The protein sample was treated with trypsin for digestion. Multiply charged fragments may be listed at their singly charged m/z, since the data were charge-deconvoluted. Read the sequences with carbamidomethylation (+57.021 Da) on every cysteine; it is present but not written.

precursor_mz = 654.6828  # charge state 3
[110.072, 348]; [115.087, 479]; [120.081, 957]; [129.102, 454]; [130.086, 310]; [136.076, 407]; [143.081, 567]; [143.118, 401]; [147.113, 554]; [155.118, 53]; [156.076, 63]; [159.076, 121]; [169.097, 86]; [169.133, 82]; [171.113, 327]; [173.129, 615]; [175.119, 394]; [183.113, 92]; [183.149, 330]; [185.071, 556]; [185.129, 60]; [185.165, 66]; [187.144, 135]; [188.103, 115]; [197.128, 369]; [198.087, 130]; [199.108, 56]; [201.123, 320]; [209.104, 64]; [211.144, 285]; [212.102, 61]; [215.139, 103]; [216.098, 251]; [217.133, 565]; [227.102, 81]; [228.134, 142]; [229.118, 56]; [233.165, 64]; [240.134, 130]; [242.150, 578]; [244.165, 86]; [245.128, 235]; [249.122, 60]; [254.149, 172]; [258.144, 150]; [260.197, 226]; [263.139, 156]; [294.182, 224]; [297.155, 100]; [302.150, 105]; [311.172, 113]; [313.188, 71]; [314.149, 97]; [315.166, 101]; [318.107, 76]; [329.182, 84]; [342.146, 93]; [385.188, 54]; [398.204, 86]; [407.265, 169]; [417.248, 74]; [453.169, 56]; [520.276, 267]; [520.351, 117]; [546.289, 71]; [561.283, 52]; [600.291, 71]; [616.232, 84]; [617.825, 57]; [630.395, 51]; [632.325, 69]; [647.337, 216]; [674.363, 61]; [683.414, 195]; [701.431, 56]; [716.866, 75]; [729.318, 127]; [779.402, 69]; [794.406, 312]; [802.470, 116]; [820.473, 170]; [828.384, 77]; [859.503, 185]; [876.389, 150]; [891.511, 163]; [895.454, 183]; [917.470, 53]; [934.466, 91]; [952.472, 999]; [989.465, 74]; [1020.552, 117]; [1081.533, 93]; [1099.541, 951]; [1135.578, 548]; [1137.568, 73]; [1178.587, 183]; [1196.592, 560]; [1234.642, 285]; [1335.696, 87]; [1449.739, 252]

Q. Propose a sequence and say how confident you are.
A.
- AAVASINTVDEAHYLFLK, 99%

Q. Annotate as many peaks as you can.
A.
- 110.072: imm(H)
- 115.087: a2
- 120.081: imm(F)
- 129.102: y1-H2O
- 130.086: y1-NH3
- 136.076: imm(Y)
- 143.081: b2
- 147.113: y1
- 240.134: int VAS-H2O
- 242.150: b3
- 258.144: int VAS
- 260.197: y2
- 297.155: int SIN-H2O
- 311.172: int INT-H2O
- 313.188: b4
- 315.166: int SIN
- 329.182: int INT
- 407.265: y3
- 520.351: y4
- 561.283: int HYLF
- 617.825: y10++
- 683.414: y5
- 716.866: y12-NH3++
- 820.473: y6
- 891.511: y7
- 1020.552: y8
- 1135.578: y9
- 1234.642: y10
- 1335.696: y11
- 1449.739: y12

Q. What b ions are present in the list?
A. b2, b3 and b4.

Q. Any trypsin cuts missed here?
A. The peptide contains none.